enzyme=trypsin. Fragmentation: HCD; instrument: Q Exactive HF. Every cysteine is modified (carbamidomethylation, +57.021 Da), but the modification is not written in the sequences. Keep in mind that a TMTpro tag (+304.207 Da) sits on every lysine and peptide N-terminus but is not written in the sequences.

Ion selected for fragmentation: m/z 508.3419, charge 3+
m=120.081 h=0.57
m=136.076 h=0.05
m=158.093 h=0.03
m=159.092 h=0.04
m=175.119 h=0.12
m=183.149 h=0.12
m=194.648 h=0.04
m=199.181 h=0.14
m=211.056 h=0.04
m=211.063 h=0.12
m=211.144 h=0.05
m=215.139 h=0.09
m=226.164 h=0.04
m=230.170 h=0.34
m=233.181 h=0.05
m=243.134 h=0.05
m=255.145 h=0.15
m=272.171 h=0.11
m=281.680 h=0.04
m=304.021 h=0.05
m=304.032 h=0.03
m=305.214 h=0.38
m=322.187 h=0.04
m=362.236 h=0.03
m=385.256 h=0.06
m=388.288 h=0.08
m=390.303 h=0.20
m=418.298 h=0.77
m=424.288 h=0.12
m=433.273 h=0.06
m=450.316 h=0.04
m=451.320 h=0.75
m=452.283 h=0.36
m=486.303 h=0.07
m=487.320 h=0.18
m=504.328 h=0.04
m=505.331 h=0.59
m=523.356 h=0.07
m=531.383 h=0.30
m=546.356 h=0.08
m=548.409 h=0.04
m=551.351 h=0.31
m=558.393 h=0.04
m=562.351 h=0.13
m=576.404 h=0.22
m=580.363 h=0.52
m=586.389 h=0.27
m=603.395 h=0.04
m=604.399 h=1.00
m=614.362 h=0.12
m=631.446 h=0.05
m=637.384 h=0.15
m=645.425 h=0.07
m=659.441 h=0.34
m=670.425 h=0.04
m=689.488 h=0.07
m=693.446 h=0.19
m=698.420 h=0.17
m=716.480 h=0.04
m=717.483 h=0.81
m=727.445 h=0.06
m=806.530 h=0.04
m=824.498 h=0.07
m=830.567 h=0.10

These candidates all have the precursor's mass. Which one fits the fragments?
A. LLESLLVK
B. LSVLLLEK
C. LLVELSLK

B. Ion types: b and y; matched: 4 for A, 10 for B and 4 for C.

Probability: 99%
Interpreted peaks: 215.139 is int. LE-CO, 226.164 is y1++, 243.134 is int. LE, 281.680 is y2-H2O++, 305.214 is tag ion, 390.303 is a1, 418.298 is b1, 451.320 is y1, 487.320 is b2-H2O, 505.331 is b2, 562.351 is y2-H2O, 576.404 is a3, 580.363 is y2, 586.389 is b3-H2O, 604.399 is b3, 689.488 is a4, 693.446 is y3, 717.483 is b4, 806.530 is y4, 830.567 is b5